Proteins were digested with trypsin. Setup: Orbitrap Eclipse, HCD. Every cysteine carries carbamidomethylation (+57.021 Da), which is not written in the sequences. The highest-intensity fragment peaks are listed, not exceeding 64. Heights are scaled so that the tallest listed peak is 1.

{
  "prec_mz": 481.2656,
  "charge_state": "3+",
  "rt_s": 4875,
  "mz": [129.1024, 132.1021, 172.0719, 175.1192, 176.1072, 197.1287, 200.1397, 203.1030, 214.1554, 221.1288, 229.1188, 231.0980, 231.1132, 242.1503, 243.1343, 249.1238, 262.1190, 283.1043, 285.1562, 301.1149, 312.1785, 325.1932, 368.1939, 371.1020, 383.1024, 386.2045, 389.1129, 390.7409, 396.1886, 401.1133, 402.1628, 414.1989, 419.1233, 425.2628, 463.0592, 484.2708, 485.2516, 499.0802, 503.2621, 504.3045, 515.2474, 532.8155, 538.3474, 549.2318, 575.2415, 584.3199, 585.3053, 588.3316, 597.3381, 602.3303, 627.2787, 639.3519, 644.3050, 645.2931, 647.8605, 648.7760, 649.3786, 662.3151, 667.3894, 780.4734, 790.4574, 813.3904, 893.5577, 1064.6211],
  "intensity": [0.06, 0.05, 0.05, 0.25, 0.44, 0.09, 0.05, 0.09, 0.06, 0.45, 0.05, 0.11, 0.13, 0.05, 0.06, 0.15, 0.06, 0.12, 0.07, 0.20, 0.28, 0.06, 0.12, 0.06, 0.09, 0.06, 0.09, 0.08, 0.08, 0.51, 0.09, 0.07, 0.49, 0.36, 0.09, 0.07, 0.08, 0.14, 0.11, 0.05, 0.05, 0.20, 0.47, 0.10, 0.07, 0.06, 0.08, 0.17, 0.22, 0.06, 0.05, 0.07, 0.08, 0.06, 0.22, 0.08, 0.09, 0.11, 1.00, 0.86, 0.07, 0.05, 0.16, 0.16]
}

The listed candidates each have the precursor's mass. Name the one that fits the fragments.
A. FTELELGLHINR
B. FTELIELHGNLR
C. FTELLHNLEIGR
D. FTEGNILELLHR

Best fit: D

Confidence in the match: near certain, 99%
Ion assignments:
m/z 172.0719: int GN
m/z 175.1192: y1
m/z 203.1030: int TE-CO
m/z 221.1288: a2
m/z 231.0980: int TE
m/z 231.1132: b2-H2O
m/z 243.1343: int LE
m/z 249.1238: b2
m/z 283.1043: int EGN-H2O
m/z 285.1562: int GNI
m/z 301.1149: int EGN
m/z 312.1785: y2
m/z 325.1932: y5-H2O++
m/z 390.7409: y6++
m/z 402.1628: int TEGN
m/z 414.1989: int EGNI
m/z 425.2628: y3
m/z 504.3045: y8++
m/z 532.8155: y9++
m/z 538.3474: y4
m/z 549.2318: b5
m/z 588.3316: y10-H2O++
m/z 597.3381: y10++
m/z 639.3519: y11-NH3++
m/z 644.3050: b6-H2O
m/z 645.2931: b6-NH3
m/z 647.8605: y11++
m/z 649.3786: y5-H2O
m/z 662.3151: b6
m/z 667.3894: y5
m/z 780.4734: y6
m/z 893.5577: y7
m/z 1064.6211: y9